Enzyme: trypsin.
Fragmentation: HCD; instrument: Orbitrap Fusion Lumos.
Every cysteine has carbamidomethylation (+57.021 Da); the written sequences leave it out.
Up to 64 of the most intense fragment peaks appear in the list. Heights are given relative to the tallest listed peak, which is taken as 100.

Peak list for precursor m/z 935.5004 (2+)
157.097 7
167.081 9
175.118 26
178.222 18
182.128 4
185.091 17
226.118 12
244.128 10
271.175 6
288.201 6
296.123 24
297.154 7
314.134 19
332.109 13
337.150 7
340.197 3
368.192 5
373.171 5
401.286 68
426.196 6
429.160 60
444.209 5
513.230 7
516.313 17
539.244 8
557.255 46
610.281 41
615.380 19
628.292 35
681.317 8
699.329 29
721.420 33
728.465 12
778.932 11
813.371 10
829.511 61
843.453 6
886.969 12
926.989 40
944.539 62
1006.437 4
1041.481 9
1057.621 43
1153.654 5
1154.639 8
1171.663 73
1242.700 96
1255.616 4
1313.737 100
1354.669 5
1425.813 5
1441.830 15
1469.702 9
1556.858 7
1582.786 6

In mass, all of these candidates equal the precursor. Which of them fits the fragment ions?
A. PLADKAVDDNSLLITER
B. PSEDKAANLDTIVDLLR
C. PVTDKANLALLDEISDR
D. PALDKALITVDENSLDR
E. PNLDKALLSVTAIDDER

The answer is B, PSEDKAANLDTIVDLLR. Matching the b and y ions to the spectrum gives 2 for A, 30 for B, 2 for C, 2 for D and 2 for E.

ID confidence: 0.99
Peaks accounted for:
- 157.097: a_2
- 167.081: b_2-18
- 175.118: y_1
- 185.091: b_2
- 244.128: internal DK
- 271.175: y_2-17
- 288.201: y_2
- 296.123: b_3-18
- 314.134: b_3
- 332.109: internal SED
- 373.171: internal EDK
- 401.286: y_3
- 429.160: b_4
- 444.209: internal EDKA
- 516.313: y_4
- 539.244: b_5-18
- 557.255: b_5
- 610.281: b_6-18
- 615.380: y_5
- 628.292: b_6
- 681.317: b_7-18
- 699.329: b_7
- 721.420: y_13^2+
- 728.465: y_6
- 778.932: y_14^2+
- 813.371: b_8
- 829.511: y_7
- 843.453: y_15^2+
- 886.969: y_16^2+
- 926.989: parent-17^2+
- 944.539: y_8
- 1041.481: b_10
- 1057.621: y_9
- 1153.654: y_10-18
- 1154.639: y_10-17
- 1171.663: y_10
- 1242.700: y_11
- 1255.616: b_12
- 1313.737: y_12
- 1354.669: b_13
- 1441.830: y_13
- 1469.702: b_14
- 1556.858: y_14
- 1582.786: b_15